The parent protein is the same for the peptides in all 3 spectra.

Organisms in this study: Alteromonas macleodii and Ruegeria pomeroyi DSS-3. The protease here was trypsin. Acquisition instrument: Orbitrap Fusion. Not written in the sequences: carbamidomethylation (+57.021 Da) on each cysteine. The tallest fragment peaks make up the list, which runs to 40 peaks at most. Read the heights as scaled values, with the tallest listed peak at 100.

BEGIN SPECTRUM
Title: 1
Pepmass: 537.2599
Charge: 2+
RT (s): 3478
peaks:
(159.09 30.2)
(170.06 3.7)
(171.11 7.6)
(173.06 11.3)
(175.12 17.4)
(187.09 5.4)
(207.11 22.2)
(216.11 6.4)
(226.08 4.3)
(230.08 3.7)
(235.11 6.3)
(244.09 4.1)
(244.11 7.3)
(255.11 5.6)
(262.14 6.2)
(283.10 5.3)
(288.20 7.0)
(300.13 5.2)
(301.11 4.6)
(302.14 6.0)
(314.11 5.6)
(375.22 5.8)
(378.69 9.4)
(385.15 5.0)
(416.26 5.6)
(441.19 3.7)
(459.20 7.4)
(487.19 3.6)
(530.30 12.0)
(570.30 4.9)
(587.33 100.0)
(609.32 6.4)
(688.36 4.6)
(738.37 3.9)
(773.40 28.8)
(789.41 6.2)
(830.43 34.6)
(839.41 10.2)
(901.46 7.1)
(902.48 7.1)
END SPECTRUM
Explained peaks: {"y5": 587.33, "y7": 830.43, "Imm-W": 159.09, "y6": 773.40, "y1": 175.12, "y4": 530.30, "b2": 173.06, "y6-NH3^2+": 378.69, "a5": 459.20, "internal GW": 244.11, "y8": 901.46, "y2": 288.20, "internal GW-CO": 216.11, "y3": 416.26, "b4-H2O": 283.10, "internal GNQ": 300.13, "y5-NH3": 570.30, "b4": 301.11, "b3-H2O": 226.08, "b3": 244.09, "b5": 487.19}
First choice: GDAGWGNQIR
Probability: 99%

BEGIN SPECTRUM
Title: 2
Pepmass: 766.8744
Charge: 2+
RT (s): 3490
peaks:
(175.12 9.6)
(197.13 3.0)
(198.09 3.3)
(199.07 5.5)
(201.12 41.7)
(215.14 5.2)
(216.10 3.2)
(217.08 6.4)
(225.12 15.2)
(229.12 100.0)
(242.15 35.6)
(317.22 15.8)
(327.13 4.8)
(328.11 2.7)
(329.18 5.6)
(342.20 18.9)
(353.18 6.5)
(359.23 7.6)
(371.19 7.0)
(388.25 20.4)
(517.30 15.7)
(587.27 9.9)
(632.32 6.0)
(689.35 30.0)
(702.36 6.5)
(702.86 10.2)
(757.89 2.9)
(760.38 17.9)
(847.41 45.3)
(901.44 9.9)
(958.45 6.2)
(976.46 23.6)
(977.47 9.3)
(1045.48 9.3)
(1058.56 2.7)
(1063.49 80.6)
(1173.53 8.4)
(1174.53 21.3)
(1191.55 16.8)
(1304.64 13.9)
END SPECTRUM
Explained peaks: {"b2": 229.12, "y11": 1063.49, "y9": 847.41, "a2": 201.12, "internal LQ": 242.15, "y7": 689.35, "y10": 976.46, "y12-NH3": 1174.53, "y4": 388.25, "b3": 342.20, "y8": 760.38, "y12": 1191.55, "y3": 317.22, "y5": 517.30, "y13": 1304.64, "y12-H2O^2+": 587.27, "y11-H2O": 1045.48, "y12-H2O": 1173.53, "internal ELQ": 371.19, "internal ELQ-H2O": 353.18, "internal SE": 217.08, "y10-H2O": 958.45, "y6": 632.32, "internal LQS": 329.18, "internal SE-H2O": 199.07, "internal QS-H2O": 198.09, "internal QS": 216.10}
First choice: VELQSESAGDEAGIK
Probability: 99%

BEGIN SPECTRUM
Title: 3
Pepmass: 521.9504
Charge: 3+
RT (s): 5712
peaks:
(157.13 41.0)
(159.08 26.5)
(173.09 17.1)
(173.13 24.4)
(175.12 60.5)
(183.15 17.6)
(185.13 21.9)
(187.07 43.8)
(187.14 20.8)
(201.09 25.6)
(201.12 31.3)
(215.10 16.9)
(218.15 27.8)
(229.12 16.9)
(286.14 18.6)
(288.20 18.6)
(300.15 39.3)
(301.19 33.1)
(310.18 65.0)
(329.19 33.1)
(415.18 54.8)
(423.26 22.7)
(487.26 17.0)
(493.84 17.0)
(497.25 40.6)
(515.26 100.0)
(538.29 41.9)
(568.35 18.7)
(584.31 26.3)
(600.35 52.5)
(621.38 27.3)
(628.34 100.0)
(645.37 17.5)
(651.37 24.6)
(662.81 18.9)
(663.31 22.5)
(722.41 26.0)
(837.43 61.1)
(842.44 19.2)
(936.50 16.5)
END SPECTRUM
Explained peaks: {"b5": 628.34, "b4": 515.26, "y2": 310.18, "y7": 837.43, "internal DALD": 415.18, "a5": 600.35, "y4": 538.29, "b4-H2O": 497.25, "internal DAL": 300.15, "y6": 722.41, "y5": 651.37, "y3": 423.26, "b7": 842.44, "a4": 487.26, "y8": 936.50}
First choice: ERQTLVDALDIYK
Probability: 99%

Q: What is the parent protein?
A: Peptide chain release factor 2 (prfB, Q5LQA8, Ruegeria pomeroyi).

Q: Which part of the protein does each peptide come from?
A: ERQTLVDALDIYK (57-69), VELQSESAGDEAGIK (161-175), GDAGWGNQIR (312-321).

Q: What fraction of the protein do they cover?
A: Of the 375 residues in the protein, the peptides cover 38, or 10%.